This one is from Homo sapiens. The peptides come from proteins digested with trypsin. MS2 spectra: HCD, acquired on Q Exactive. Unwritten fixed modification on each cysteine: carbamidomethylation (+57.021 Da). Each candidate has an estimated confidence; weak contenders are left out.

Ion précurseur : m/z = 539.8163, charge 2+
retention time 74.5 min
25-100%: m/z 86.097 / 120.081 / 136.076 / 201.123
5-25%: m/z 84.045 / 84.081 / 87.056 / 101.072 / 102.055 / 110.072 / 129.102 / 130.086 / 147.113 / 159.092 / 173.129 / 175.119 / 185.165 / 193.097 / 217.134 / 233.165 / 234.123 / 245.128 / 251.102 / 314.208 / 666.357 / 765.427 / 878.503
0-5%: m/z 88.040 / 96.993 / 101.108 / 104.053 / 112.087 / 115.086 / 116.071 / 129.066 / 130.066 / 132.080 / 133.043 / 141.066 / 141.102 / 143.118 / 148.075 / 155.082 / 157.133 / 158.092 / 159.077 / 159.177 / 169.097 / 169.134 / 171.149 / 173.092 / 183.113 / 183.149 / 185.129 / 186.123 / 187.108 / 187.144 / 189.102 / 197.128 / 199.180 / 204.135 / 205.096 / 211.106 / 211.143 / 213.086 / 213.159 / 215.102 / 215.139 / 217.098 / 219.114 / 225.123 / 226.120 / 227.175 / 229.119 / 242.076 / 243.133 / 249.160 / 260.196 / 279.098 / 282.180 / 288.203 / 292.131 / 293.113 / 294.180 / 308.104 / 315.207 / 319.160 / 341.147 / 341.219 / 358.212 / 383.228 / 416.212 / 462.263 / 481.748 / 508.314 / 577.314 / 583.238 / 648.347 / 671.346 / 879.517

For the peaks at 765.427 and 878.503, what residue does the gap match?
For a gap of 113.076, the match is leucine or isoleucine (L/I), with residue mass 113.084.

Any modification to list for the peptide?
No modifications to list.

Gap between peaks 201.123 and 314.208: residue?
The distance between the peaks is 113.085, which fits the residue mass of leucine or isoleucine (L/I), 113.084.

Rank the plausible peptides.
1) SLLVGFSLSR (confidence 0.99)

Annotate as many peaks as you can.
175.119 is y_1, 462.263 is y_4, 666.357 is y_6, 765.427 is y_7, 878.503 is y_8, 201.123 is b_2, 314.208 is b_3, 158.092 is y_1-NH3, 245.128 is y_2-NH3, 358.212 is y_3-NH3, 648.347 is y_6-H2O, 183.113 is b_2-H2O, 173.129 is a_2, 185.165 is LV-CO internal, 199.180 is LL-CO internal, 205.096 is GF internal, 213.159 is LV internal, 227.175 is LL internal, 292.131 is GFS internal, 86.097 is imm(L/I), 112.087 is imm(R-NH3), 120.081 is imm(F)

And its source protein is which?
Protein GPR108 (GPR108, Q9NPR9), residues 78 to 87.

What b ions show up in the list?
b2 and b3.

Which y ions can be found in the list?
y1, y4, y6, y7 and y8.

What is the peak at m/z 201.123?
You are looking at b_2 at m/z 201.123, which corresponds to the first 2 residues (SL), charge 1+.